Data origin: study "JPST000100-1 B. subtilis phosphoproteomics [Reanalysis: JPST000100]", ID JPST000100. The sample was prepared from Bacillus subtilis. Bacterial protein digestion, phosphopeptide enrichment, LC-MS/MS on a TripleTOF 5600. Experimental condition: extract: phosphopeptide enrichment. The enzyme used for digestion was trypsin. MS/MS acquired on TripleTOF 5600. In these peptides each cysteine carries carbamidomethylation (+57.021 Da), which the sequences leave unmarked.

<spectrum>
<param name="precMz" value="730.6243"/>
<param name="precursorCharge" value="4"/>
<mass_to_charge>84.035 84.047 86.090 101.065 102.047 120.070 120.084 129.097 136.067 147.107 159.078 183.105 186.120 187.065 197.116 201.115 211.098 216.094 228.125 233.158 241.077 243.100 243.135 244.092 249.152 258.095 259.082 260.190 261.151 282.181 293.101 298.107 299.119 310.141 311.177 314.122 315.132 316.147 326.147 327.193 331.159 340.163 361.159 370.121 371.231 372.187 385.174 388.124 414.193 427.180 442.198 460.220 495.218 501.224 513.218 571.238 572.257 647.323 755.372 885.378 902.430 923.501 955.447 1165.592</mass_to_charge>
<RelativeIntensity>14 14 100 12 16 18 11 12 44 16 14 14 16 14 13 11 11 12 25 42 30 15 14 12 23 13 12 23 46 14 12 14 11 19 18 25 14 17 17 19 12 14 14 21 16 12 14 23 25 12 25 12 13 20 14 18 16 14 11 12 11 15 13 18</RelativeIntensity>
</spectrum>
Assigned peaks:
647.323  y5
1165.592  y10
902.430  b8
371.231  y3-H2O
186.120  y3-H2O(2+)
372.187  y6-NH3(2+)
755.372  b7-H2O
Putative peptide: IFAPTDQEGEQVINVIGNAYIEEEIK
Estimated probability: 0.60